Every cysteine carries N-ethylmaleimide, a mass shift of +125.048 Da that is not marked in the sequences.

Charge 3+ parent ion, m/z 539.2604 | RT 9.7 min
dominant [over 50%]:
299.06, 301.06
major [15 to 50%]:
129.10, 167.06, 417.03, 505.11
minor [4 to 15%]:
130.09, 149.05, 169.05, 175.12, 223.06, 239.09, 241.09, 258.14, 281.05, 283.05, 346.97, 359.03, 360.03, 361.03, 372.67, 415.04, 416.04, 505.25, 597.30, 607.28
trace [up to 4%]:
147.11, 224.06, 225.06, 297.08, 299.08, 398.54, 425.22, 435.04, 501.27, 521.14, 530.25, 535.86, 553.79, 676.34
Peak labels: y1 = 175.12, y6 = 607.28, y7++ = 372.67, b8++ = 505.25
Proposed peptide: SRDKFTHHNSSSGR (prob. 60%); other (prob. 40%)
Precursor neutral mass: 1614.759 Da

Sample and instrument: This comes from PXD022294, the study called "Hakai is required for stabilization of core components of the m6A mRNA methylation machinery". Organism of origin: Drosophila melanogaster. The proteins were cleaved with trypsin. Precursors were fragmented using HCD; instrument: Q Exactive Plus.